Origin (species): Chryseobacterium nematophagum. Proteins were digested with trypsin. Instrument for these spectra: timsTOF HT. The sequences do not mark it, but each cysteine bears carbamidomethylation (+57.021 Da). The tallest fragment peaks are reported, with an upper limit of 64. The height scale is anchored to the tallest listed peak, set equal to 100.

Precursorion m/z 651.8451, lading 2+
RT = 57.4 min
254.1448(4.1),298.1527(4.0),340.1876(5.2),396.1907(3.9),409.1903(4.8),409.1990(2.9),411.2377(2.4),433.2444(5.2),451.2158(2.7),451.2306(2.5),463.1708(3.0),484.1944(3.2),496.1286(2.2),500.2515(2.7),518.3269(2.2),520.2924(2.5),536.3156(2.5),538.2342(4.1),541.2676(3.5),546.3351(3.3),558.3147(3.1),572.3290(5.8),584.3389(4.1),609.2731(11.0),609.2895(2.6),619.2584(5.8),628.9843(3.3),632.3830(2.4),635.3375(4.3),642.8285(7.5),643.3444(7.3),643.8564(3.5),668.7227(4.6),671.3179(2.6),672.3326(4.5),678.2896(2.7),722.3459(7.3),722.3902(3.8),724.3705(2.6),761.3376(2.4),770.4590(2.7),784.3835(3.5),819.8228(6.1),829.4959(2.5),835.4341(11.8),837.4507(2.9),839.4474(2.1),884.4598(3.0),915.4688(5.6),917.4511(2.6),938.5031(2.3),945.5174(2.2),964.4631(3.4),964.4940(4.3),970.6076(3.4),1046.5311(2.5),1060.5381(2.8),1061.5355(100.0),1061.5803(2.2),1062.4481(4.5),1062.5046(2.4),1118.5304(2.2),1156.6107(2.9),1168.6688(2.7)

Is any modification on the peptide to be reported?
No reportable modification.

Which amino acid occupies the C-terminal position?
Lysine, i.e. K.

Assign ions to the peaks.
y9 1061.5355, y7 835.4341, y5 609.2731, prec-H2O(2+) 642.8285, y6 722.3459, int. IPE 340.1876, y3 409.1903, y8 964.4940, y4 538.2342, y10-H2O 1156.6107, b4-NH3 451.2158

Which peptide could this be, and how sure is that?
1. QIPEILAEMMK (prob. 0.99)

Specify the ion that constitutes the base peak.
That's y9 at m/z 1061.5355, in other words the last 9 residues (PEILAEMMK), charge 1+.

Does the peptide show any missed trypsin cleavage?
Zero.

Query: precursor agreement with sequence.
The expected m/z is 651.8434, making the error +2.5 ppm.

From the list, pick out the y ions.
y3, y4, y5, y6, y7, y8 and y9.